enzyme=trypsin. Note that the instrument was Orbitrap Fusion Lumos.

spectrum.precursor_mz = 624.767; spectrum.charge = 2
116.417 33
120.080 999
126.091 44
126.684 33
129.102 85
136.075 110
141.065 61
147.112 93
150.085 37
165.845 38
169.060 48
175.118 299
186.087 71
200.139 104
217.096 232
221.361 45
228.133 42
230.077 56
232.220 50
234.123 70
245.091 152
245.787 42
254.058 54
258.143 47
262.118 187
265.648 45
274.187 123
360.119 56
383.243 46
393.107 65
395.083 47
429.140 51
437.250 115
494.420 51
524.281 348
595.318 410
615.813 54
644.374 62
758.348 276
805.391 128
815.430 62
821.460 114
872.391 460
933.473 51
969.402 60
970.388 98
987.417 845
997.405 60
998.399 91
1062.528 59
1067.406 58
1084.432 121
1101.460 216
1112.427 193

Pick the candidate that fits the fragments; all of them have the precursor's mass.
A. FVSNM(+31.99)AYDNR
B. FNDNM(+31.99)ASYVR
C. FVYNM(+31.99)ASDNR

B, FNDNM(+31.99)ASYVR.

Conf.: 0.90
Peak labels:
mz,ion
175.118,y1+
274.187,y2+
437.250,y3+
524.281,y4+
595.318,y5+
758.348,y6+
872.391,y7+
987.417,y8+
1101.460,y9+
262.118,b2+
969.402,y8-H2O+
970.388,y8-NH3+
1084.432,y9-NH3+
245.091,b2-NH3+
360.119,b3-NH3+
234.123,a2+
230.077,internal-ND
393.107,internal-DNM(+31.99)
120.080,immonium F
136.075,immonium Y